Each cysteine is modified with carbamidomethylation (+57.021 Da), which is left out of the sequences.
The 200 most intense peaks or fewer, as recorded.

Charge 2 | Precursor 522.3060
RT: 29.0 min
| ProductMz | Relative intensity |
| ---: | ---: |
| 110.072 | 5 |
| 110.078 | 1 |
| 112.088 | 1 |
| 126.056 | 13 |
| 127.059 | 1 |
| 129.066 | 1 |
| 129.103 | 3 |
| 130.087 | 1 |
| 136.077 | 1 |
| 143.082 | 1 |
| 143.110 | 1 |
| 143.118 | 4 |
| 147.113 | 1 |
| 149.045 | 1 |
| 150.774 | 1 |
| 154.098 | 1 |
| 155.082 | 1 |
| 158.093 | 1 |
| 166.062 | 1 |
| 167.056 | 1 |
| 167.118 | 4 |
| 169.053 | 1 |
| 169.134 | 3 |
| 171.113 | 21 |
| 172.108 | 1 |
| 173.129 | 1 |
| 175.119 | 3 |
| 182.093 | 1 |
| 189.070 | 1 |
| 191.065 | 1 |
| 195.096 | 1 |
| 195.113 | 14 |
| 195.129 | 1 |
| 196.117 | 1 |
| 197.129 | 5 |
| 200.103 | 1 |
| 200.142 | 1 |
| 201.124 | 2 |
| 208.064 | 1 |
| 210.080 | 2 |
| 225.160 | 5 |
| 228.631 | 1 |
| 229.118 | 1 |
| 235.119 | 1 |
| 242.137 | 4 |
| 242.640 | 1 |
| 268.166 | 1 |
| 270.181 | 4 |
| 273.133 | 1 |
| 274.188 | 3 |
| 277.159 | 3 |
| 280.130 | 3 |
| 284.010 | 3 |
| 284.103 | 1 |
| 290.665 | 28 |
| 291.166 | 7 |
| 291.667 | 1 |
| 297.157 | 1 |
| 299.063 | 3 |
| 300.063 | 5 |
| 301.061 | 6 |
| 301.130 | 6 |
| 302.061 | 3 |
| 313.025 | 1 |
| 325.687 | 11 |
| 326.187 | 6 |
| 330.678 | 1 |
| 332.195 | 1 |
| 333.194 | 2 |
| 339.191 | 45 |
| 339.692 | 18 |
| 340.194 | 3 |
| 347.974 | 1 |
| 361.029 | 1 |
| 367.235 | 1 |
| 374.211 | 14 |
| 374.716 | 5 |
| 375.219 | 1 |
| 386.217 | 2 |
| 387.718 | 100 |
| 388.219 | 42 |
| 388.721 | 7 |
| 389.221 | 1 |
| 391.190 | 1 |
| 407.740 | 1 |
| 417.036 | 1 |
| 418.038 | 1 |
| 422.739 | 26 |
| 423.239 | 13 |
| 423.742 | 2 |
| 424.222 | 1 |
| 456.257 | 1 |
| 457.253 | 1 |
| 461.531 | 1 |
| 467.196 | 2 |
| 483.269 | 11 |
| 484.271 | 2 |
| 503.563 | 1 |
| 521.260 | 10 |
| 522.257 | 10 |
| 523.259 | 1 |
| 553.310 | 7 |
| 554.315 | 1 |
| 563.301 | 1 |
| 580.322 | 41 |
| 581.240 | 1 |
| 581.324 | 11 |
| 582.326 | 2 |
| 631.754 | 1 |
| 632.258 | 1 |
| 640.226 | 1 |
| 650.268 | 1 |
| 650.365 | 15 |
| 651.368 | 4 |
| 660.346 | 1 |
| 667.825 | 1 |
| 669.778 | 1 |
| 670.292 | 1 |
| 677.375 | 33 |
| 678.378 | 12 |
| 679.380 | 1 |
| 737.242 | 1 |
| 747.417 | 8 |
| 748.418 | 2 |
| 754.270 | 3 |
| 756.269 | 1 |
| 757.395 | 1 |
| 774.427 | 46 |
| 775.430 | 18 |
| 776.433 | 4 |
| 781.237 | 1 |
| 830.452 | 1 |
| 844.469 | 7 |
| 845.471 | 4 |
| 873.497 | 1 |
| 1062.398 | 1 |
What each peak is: 175.12 y1 +R; 386.22 y3 +PN; 483.27 y4 +P; 580.32 y5 +P; 290.67 y5^2; 677.38 y6 +P; 339.19 y6^2; 774.43 y7 +P; 387.72 y7^2; 873.50 y8 +V; 171.11 b2 +VA; 270.18 b3 +V; 367.24 b4 +P; 158.09 y1-17; 660.35 y6-17; 330.68 y6-17^2; 757.40 y7-17; 143.12 a2; 167.12 PP-28 internal; 169.13 VP-28 internal; 195.11 PP internal; 197.13 VP internal; 268.17 AVP internal; 389.22 PPPP internal; 112.09 R-17 immonium; 196.12 PP internal isotope; 291.17 y5^2 isotope; 291.67 y5^2 2nd isotope; 339.69 y6^2 isotope; 340.19 y6^2 2nd isotope; 388.22 y7^2 isotope; 388.72 y7^2 2nd isotope; 484.27 y4 isotope; 581.32 y5 isotope; 582.33 y5 2nd isotope; 678.38 y6 isotope; 679.38 y6 2nd isotope; 775.43 y7 isotope; 776.43 y7 2nd isotope
Proposed peptide: VAVPPPPPNR (99%)
Modified residues: none | Elemental formula: C48H78N14O12 | Precursor mass error: +4.9 ppm | From protein: Actin nucleation-promoting factor WASL (WASL, O00401) | Location: 332-341 | Measured neutral mass: 1042.597 Da | Stretches of unproven order: V1-A2, P8-N9

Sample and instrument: The analysed material came from Homo sapiens. Spectra were acquired by HCD fragmentation.